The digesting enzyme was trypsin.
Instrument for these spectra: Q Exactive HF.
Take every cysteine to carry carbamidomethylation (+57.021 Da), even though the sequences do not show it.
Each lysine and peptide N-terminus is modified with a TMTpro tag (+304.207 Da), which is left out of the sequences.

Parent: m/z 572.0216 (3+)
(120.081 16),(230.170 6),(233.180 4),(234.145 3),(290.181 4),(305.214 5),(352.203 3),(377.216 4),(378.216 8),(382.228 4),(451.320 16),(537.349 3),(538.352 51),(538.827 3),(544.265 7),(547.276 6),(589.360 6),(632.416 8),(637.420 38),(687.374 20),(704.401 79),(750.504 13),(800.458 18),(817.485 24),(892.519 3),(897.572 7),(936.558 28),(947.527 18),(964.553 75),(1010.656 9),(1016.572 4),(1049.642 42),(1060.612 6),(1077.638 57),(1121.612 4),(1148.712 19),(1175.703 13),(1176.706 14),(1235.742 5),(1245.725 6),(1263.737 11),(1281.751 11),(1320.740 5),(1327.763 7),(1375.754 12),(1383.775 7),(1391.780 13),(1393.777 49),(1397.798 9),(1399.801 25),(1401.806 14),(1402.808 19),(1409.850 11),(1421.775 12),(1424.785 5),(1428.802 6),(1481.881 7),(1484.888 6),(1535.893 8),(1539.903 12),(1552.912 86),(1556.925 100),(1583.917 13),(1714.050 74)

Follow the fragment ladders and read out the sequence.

The precursor at m/z 572.0216 with charge 3+ has a neutral mass of 1713.043 Da.

y ladder as read from the C-terminus, with water plus a proton (19.018) as the base:
y1 451.320: +432.302 = K(+304.21)
y2 538.352: +87.032 = S
y3 637.420: +99.068 = V
y4 750.504: +113.084 = L/I
y5 897.572: +147.068 = F
y6 1010.656: +113.084 = L/I
Last y -> MH+ (whole peptide): 703.39 = an unread stretch

We read the b series from the N-terminus, starting from a proton (1.007):
b? 704.401: +703.394 = an unread stretch
b? 817.485: +113.084 = L/I
b? 964.553: +147.068 = F
b? 1077.638: +113.085 = L/I
b? 1176.706: +99.068 = V
b? 1263.737: +87.031 = S
MH+ less water exceeds the last b ion by 432.30, corresponding to K(+304.21)

What the steps support is <703.394>LFLVSK; they leave the rest open. L = Leu or Ile.

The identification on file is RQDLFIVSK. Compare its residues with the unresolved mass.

Gap 703.394 -> [+304.2071]-RQD (703.394)
Calculated mass 1713.043 Da; observed 1713.043 Da.

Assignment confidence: 0.99
Ions assigned:
immonium F	120.081
whole tag	305.214
y1	451.320
y2	538.352
y3	637.420
b3-NH3	687.374
b3	704.401
y4	750.504
b4-NH3	800.458
b4	817.485
y5	897.572
a5	936.558
b5-NH3	947.527
b5	964.553
y6	1010.656
a6	1049.642
b6-NH3	1060.612
b6	1077.638
a7	1148.712
b7	1176.706
y8-H2O	1235.742
b8-H2O	1245.725
b8	1263.737
precursor	1714.050